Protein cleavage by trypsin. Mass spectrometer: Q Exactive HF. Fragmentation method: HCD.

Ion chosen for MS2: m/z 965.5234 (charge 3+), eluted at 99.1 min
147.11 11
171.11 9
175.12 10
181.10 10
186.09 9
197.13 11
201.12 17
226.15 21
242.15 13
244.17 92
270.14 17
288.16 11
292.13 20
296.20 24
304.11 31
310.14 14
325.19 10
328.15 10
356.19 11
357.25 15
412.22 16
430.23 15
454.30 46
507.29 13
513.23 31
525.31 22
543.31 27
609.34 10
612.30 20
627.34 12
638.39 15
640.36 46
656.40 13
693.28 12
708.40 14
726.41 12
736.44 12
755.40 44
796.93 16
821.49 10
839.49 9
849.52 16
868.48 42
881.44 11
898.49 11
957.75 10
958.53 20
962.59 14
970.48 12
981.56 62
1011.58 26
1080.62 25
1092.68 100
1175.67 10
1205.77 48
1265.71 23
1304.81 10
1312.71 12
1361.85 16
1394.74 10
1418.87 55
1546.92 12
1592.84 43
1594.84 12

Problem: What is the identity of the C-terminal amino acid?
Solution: Lysine (K).

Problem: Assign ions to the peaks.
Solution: 147.11 = y1, 171.11 = int. VA, 186.09 = int. GQ, 226.15 = y2-H2O, 242.15 = int. LQ, 244.17 = y2, 270.14 = b3-H2O, 288.16 = b3, 292.13 = int. YQ, 310.14 = int. PTE-H2O, 328.15 = int. PTE, 356.19 = int. LQN, 357.25 = y3, 412.22 = b5-H2O, 430.23 = b5, 454.30 = y4, 513.23 = int. PTEGQ, 525.31 = b6-H2O, 543.31 = b6, 612.30 = int. PTEGQV, 638.39 = b7-H2O, 640.36 = y6, 656.40 = b7, 755.40 = y7, 796.93 = y15^2, 868.48 = y8, 898.49 = b9, 981.56 = y9, 1011.58 = b10, 1080.62 = y10, 1265.71 = y12, 1394.74 = y13, 1592.84 = y15

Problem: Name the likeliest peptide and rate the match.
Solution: STVAALLQNLYQPTEGQVLLDGEPLPK
Assignment confidence: firm, 99%
Probable second peptide in the scan: VTIAQGGVLPNIQAVLLPK/2 at m/z 966.09, with 201.12 = b2, 627.34 = b7, 1092.68 = y10, 1205.77 = y11, 1361.85 = y13, 1418.87 = y14, 1546.92 = y15